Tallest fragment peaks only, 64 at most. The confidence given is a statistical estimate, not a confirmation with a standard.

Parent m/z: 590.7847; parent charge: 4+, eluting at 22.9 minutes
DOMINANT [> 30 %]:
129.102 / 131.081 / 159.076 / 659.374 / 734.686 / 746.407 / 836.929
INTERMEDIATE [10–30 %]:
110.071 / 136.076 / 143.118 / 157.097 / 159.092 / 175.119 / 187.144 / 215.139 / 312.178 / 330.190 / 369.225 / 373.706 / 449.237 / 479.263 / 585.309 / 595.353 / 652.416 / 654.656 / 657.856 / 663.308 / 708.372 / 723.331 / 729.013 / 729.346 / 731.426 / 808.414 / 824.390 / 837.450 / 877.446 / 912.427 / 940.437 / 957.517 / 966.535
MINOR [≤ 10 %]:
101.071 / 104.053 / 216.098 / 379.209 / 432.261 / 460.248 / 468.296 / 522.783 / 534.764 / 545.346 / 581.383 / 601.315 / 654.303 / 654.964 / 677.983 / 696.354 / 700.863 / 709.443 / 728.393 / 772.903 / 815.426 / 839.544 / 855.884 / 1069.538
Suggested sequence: SAGLAHLTH(+15.99)YC(+71.04)NQMSPLHHR
Estimated confidence: 0.55
Could also be: SAGLAHLTHYC(+71.04)NQM(+15.99)SPLHHR (prob. 0.15); something unlisted (prob. 0.30)
Peak identities for the first candidate:
* 131.081 = a2
* 659.374 = y5
* 746.407 = y6
* 159.076 = b2
* 734.686 = y18+++
* 175.119 = y1
* 877.446 = y7
* 187.144 = int LT-CO
* 312.178 = y2
* 729.346 = b19+++
* 110.071 = imm H
* 330.190 = y5++
* 136.076 = imm Y
* 449.237 = y3
* 373.706 = y6++
* 215.139 = int LT
* 912.427 = y14++
* 728.393 = y6-H2O
* 654.303 = y15+++
* 216.098 = b3
* 855.884 = y13++
* 677.983 = y16+++
* 101.071 = imm Q
* 379.209 = int GLAH
* 104.053 = imm M

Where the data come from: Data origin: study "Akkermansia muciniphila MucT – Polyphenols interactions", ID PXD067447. The sample material stems from Akkermansia muciniphila ATCC BAA-835. Proteolytic enzyme: trypsin. Tandem mass spectra were obtained on Orbitrap Exploris 480 by means of HCD fragmentation.